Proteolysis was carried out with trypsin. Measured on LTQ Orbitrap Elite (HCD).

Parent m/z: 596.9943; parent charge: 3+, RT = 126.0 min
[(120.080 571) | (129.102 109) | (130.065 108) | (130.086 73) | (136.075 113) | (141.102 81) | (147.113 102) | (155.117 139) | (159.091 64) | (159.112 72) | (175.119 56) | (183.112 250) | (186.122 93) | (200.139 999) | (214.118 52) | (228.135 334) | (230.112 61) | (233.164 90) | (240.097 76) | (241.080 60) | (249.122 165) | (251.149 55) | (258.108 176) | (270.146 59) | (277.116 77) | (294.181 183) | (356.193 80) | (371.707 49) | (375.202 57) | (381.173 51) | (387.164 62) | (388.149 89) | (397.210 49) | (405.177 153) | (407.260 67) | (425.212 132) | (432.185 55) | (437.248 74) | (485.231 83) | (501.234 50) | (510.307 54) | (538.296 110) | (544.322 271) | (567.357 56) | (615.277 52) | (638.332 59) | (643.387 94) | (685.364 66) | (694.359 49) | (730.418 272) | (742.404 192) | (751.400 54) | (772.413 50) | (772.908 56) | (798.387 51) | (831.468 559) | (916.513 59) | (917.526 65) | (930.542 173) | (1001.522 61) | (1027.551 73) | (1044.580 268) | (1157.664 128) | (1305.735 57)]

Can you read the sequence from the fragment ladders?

The 3+ precursor at m/z 596.9943 corresponds to a neutral mass of 1787.961 Da.

y series, read from the C-terminus, starting from water plus a proton (19.018):
y1 147.113: +128.095 = K
y2 294.181: +147.068 = F
y3 407.260: +113.079 = L/I
y4 544.322: +137.062 = H
y5 643.387: +99.065 = V
y6 730.418: +87.031 = S
y7 831.468: +101.050 = T
y8 930.542: +99.074 = V
y9 1044.580: +114.038 = N
y10 1157.664: +113.084 = L/I
Going from the last y ion to the whole peptide (MH+): 631.30 = a stretch of undetermined residues

b series (read from the N-terminus; start 1.007, a proton):
b2 228.135: +227.128 = a gap, perhaps A + R, or L/I + N, or Q + V
b3 356.193: +128.058 = Q
b4 485.231: +129.038 = E

Given the precursor mass, the b ion at 485.231 and the y ion at 1157.664 break bonds that are 147.08 apart: F

So far the sequence reads <227.128>QEFLNVTSVHLFK, with masses in place of the unread parts. Each L may be isoleucine.

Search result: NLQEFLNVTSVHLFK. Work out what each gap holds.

227.128 Da is NL, whose residues add up to 227.127.
Its calculated mass is 1787.957 Da, and the precursor gives 1787.961.

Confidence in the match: 0.99
Labelled peaks: 147.113 -> y1+, 294.181 -> y2+, 407.260 -> y3+, 544.322 -> y4+, 643.387 -> y5+, 730.418 -> y6+, 831.468 -> y7+, 930.542 -> y8+, 1044.580 -> y9+, 1157.664 -> y10+, 228.135 -> b2+, 356.193 -> b3+, 485.231 -> b4+, 129.102 -> y1-H2O+, 130.086 -> y1-NH3+, 1027.551 -> y9-NH3+, 772.413 -> y13-H2O++, 772.908 -> y13-NH3++, 615.277 -> b5-NH3+, 200.139 -> a2+, 186.122 -> int(NV-CO), 214.118 -> int(NV), 230.112 -> int(QE-CO), 240.097 -> int(QE-H2O), 249.122 -> int(EF-CO), 251.149 -> int(HL), 258.108 -> int(QE), 277.116 -> int(EF), 375.202 -> int(FLN), 387.164 -> int(QEF-H2O), 405.177 -> int(QEF), 425.212 -> int(TSVH), 437.248 -> int(SVHL), 120.080 -> immonium F